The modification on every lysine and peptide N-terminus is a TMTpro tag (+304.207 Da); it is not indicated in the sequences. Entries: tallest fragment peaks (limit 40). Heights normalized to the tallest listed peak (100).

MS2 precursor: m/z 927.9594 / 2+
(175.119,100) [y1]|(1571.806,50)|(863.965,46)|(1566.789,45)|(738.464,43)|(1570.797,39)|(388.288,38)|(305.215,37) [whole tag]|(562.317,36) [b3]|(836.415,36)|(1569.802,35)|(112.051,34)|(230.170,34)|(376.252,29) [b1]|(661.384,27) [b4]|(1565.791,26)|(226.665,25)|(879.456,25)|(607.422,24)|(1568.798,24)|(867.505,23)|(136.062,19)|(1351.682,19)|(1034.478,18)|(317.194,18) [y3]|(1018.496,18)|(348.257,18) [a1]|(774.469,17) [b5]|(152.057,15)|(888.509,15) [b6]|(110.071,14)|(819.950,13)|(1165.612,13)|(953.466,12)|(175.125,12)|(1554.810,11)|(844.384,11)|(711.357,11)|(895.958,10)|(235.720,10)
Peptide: AGEVINQPM[Oxidation]MM[Oxidation]AAR
Certainty: possible, 45%
Lower-ranked matches: AGEVINQPM[Oxidation]M[Oxidation]MAAR, unlikely, 35%; AGEVINQPMM[Oxidation]M[Oxidation]AAR, unlikely, 20%
Source protein: Vinculin (VCL, P18206)
Protein positions: 890-903
Species: Homo sapiens

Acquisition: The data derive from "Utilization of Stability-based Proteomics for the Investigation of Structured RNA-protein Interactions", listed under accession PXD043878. Sampled organism(s): Homo sapiens. Sample conditions: strain: LNCaP; material: nuclear lysate. Protease used: trypsin. Precursors were fragmented using HCD; instrument: Orbitrap Exploris 480.